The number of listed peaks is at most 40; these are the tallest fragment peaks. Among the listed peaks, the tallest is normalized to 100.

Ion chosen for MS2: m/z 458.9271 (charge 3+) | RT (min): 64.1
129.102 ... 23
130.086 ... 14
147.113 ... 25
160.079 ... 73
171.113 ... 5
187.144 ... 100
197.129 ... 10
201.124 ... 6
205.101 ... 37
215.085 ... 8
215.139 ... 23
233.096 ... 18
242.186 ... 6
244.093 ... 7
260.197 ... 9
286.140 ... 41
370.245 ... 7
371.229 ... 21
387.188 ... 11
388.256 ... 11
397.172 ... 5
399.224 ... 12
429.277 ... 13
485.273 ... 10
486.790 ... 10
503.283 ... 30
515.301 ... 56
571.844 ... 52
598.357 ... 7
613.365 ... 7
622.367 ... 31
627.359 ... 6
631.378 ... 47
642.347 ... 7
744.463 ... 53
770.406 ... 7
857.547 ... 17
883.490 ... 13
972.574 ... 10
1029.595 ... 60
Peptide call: MTLGDILKDQLK
Estimated confidence: 0.99
Modifications: none; Calculated monoisotopic mass: 1373.7588 Da; Observed mass: 1373.759 Da; Order not fixed by the main ion series: none
Marked peaks:
129.102 ... 23 [y1-H2O]
130.086 ... 14 [y1-NH3]
147.113 ... 25 [y1]
160.079 ... 73 [?]
171.113 ... 5 [internal LG]
187.144 ... 100 [internal TL-CO]
197.129 ... 10 [internal TL-H2O]
201.124 ... 6 [?]
205.101 ... 37 [a2]
215.085 ... 8 [b2-H2O]
215.139 ... 23 [internal TL]
233.096 ... 18 [b2]
242.186 ... 6 [y2-H2O]
244.093 ... 7 [internal DQ]
260.197 ... 9 [y2]
286.140 ... 41 [internal LGD]
370.245 ... 7 [y3-H2O]
371.229 ... 21 [y3-NH3]
387.188 ... 11 [internal TLGD]
388.256 ... 11 [y3]
397.172 ... 5 [?]
399.224 ... 12 [internal LGDI]
429.277 ... 13 [y7++]
485.273 ... 10 [y4-H2O]
486.790 ... 10 [y8++]
503.283 ... 30 [y4]
515.301 ... 56 [y9++]
571.844 ... 52 [y10++]
598.357 ... 7 [?]
613.365 ... 7 [y5-H2O]
622.367 ... 31 [y11++]
627.359 ... 6 [?]
631.378 ... 47 [y5]
642.347 ... 7 [?]
744.463 ... 53 [y6]
770.406 ... 7 [?]
857.547 ... 17 [y7]
883.490 ... 13 [?]
972.574 ... 10 [y8]
1029.595 ... 60 [y9]

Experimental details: Species in the dataset: Sulfurospirillum multivorans and Sulfurospirillum cavolei NBRC 109482. Sample conditions: material: cells; extract: crude extract, short SDS gel cleanup. Proteins were subjected to digestion with trypsin. Spectra from Orbitrap Fusion, fragmentation method HCD.